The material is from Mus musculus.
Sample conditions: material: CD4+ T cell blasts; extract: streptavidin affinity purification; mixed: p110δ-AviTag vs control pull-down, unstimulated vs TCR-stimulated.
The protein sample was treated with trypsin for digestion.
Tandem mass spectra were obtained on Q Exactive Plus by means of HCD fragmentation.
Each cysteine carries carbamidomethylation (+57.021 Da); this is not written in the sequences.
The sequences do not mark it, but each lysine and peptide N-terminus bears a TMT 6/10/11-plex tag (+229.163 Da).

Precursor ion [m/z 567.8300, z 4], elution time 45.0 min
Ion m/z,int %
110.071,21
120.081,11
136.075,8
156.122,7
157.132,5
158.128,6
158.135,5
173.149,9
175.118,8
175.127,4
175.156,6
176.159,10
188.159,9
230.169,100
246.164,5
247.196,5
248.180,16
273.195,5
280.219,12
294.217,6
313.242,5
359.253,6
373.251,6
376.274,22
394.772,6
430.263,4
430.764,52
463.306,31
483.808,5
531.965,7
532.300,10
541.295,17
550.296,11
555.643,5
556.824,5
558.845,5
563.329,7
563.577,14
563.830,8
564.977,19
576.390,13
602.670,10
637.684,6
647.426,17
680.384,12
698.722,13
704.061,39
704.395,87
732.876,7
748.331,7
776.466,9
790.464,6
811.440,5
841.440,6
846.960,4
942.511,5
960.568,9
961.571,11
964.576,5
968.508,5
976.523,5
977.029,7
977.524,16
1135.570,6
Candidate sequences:
* KGTDCDKEALSK - almost certain, 99%
Share of listed intensity explained: 43%
Bond coverage: 9 of 11
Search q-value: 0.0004
Neutral mass: 2267.291 Da
Residues whose order the peaks leave open: G2-T3, C5-D6
Peaks accounted for: y1 at 376.274; y2 at 463.306; y3 at 576.390; y4 at 647.426; y5 at 776.466; y11^2 at 841.440; b1^2 at 294.217; b3^2 at 373.251; b4^2 at 430.764; b6 at 1135.570; b8^2 at 811.440; b8^3 at 541.295; b9^2 at 846.960; b9^3 at 564.977; b10^3 at 602.670; precursor-H2O^4 at 563.329; precursor-NH3^4 at 563.577; cleaved tag at 230.169; precursor-NH3^4 isotope at 563.830